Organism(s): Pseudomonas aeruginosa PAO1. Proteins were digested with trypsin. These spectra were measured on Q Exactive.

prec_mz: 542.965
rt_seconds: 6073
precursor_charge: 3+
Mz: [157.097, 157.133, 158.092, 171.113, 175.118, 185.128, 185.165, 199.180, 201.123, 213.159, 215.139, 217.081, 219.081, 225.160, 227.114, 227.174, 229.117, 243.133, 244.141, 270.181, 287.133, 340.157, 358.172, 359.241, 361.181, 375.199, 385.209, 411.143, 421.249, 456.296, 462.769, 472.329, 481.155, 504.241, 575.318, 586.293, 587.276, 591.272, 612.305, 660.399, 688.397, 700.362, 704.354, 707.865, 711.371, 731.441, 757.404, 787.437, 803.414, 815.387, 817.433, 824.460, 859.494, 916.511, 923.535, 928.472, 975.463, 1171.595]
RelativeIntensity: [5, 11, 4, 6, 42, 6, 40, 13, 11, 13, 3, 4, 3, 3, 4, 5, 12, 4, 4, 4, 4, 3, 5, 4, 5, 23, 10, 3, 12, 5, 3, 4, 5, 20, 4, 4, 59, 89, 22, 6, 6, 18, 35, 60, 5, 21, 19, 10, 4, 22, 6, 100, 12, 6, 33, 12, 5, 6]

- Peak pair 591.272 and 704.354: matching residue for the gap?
  The gap equals 113.082 and corresponds to leucine or isoleucine (L/I), which has a residue mass of 113.084.

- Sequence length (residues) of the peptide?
  Peptide length = 15 residues.

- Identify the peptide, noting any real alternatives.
  1) LVSRPVGDVLSEAER (confidence 99%)

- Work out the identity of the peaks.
    175.118 y1
  375.199 y3
  504.241 y4
  591.272 y5
  704.354 y6
  803.414 y7
  975.463 y9
  1171.595 y11
  586.293 y11²⁺
  707.865 y13²⁺
  757.404 y14²⁺
  213.159 b2
  456.296 b4
  824.460 b8
  923.535 b9
  158.092 y1-NH3
  287.133 y2-NH3
  358.172 y3-NH3
  185.165 a2
  157.097 VG internal
  201.123 LS internal
  217.081 SE internal
  244.141 SR internal
  385.209 GDVL internal

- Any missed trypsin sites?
  None present.

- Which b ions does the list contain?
  b2, b4, b8 and b9.

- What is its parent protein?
  Ribosomal protein uS12 methylthiotransferase RimO (rimO, Q9I541), residues 165 to 179.

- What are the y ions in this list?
  y1, y3, y4, y5, y6, y7, y9, y11, y13 and y14.